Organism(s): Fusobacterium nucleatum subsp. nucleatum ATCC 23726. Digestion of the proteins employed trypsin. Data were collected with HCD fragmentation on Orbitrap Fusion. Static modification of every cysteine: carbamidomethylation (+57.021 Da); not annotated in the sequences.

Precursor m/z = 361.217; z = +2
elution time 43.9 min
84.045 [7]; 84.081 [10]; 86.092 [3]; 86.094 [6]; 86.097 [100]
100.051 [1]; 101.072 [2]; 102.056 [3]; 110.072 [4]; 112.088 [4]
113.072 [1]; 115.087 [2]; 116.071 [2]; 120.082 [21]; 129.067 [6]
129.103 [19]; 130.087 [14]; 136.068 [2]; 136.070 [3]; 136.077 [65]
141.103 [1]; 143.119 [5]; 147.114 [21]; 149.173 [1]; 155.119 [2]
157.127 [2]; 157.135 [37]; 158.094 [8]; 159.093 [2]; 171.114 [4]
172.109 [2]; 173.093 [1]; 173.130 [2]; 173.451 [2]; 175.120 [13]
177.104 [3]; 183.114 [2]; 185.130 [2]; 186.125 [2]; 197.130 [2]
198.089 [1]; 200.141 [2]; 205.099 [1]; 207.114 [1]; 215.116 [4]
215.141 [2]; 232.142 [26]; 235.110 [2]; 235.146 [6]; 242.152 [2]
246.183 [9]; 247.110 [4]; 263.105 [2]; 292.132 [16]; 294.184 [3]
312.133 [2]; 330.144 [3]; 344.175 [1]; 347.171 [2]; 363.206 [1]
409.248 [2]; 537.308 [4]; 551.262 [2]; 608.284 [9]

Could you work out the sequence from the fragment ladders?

For precursor m/z 361.217 and charge 2+: neutral mass 720.419 Da.

With water plus a proton (19.018) as the starting point, the y ladder from the C-terminus reads:
y1 147.114: +128.096 = K
y2 246.183: +99.069 = V
y3 409.248: +163.065 = Y
y? 537.308: +128.060 = a gap that fits Q, or A + G (order open)
Last y -> MH+ (whole peptide): 184.12 = a gap that fits A + L/I (order open)

Series: b; read from: N-terminus; start: a proton (1.007):
b2 185.130: +184.123 = a gap that fits A + L/I (order open)
b3 242.152: +57.022 = G

From b 242.152, y 409.248 and the neutral mass: 71.03 = A

The steps fix <184.123>GAYVK, where a mass stands for residues that they leave open.

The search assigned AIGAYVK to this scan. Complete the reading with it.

- AI: calculated 184.121, observed 184.123
Whole peptide: calculated 720.417 Da, measured 720.419.

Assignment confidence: 95%
Identified fragments:
mz,ion
84.081,immonium K-NH3
86.097,immonium L/I
101.072,internal-GA-CO
129.067,internal-GA
129.103,y1-H2O
130.087,y1-NH3
136.077,immonium Y
143.119,internal-IG-CO
147.114,y1
157.135,a2
171.114,internal-IG
185.130,b2
207.114,internal-AY-CO
235.110,internal-AY
242.152,b3
246.183,y2
292.132,internal-GAY
409.248,y3
537.308,y5